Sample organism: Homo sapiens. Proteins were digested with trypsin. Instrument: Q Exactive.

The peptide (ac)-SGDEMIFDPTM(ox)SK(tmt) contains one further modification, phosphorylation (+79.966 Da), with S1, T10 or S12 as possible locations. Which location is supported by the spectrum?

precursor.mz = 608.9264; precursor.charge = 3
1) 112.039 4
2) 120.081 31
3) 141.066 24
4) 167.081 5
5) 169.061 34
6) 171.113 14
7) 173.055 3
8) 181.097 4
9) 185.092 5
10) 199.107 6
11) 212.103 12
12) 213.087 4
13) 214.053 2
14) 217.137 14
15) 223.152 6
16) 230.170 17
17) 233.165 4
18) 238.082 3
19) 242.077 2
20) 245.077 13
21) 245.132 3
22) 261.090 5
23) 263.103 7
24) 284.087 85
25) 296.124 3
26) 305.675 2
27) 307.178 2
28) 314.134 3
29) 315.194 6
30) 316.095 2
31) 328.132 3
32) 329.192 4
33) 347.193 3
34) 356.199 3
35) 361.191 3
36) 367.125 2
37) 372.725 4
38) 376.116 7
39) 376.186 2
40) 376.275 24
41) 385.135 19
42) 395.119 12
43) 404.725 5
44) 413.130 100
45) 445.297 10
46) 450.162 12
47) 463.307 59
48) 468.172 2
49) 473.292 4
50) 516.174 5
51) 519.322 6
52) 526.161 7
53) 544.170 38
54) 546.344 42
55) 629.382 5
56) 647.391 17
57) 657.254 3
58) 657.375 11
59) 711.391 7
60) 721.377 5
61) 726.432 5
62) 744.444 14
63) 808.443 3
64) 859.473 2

The modification is located at S1, i.e. (ac)-S(ph)GDEMIFDPTM(ox)SK(tmt). Checked against y4^2 at 356.199, y5^2 at 404.725 and y4 at 711.391: S1 fits, no fit for T10. What is seen for y5^2 at 404.725, y2 at 463.307 and y4 at 711.391 fits S1 and does not fit S12.

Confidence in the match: 99%
Ion assignments: y1 376.275, y2 463.307, y3^2 305.675, y4 711.391, y4^2 356.199, y5 808.443, y5^2 404.725, y2-H2O 445.297, y2-H2O^2 223.152, y3-CH4SO 546.344, y4-CH4SO 647.391, y4-H2O^2 347.193, y5-CH4SO 744.444, y5-CH4SO^2 372.725, y6-CH4SO 859.473, b2-H3PO4 169.061, b3-H3PO4 284.087, b4-H3PO4 413.130, b5-H3PO4 544.170, b6-H3PO4 657.254, int PT-CO 171.113, int GD 173.055, int PT-H2O 181.097, int DP-CO 185.092, int PT 199.107, int DP 213.087, int MI-CO 217.137, int DE 245.077, int MI 245.132, int EM 261.090, int FD 263.103, int DPT-H2O 296.124, int DPT 314.134, int DEM 376.116, int IFD 376.186, immonium F 120.081, whole tag 230.170